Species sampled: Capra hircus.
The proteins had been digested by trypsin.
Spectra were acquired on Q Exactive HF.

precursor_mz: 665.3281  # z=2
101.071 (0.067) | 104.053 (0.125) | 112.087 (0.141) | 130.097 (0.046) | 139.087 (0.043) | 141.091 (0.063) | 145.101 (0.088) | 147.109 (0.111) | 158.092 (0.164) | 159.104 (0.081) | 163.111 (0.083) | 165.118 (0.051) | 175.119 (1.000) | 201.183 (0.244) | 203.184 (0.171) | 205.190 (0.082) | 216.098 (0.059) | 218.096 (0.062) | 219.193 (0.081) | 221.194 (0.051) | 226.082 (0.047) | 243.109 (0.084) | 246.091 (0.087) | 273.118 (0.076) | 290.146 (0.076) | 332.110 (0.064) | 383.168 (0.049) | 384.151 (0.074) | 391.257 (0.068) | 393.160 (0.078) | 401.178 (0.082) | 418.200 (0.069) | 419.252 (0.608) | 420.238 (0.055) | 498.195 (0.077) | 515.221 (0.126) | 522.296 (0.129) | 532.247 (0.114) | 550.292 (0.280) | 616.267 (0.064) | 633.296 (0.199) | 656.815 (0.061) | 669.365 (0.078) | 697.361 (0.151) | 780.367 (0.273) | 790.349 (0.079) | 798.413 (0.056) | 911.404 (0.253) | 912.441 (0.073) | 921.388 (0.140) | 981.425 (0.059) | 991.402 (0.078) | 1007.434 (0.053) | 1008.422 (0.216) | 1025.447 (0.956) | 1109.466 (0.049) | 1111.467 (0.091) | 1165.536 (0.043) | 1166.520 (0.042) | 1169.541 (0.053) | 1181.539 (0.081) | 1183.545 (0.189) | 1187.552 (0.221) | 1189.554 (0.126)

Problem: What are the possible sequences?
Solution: (itraq8)-NMFTNQDR, very high, 99%

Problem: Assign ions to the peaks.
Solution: y1 (175.119), y2 (290.146), y3 (418.200), y4 (532.247), y5 (633.296), y6 (780.367), y7 (911.404), b1 (419.252), b2 (550.292), b3 (697.361), b4 (798.413), b5 (912.441), y1-NH3 (158.092), y2-NH3 (273.118), y3-NH3 (401.178), y4-NH3 (515.221), y5-NH3 (616.267), a1 (391.257), a2 (522.296), a3 (669.365), parent-NH3^2 (656.815), int TN (216.098), int NQ (243.109), imm. Q (101.071), imm. M (104.053), imm. R-NH3 (112.087)

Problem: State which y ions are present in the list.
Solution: y1, y2, y3, y4, y5, y6 and y7.

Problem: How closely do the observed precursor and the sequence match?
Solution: Compared with the calculated m/z (665.3298), the error amounts to -2.5 ppm.

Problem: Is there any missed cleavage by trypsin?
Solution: It has none.

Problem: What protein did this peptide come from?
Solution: peptidylprolyl isomerase (FKBP9, A0A452EGW6), residues 602 to 609 (other genes whose proteins hold it: 4).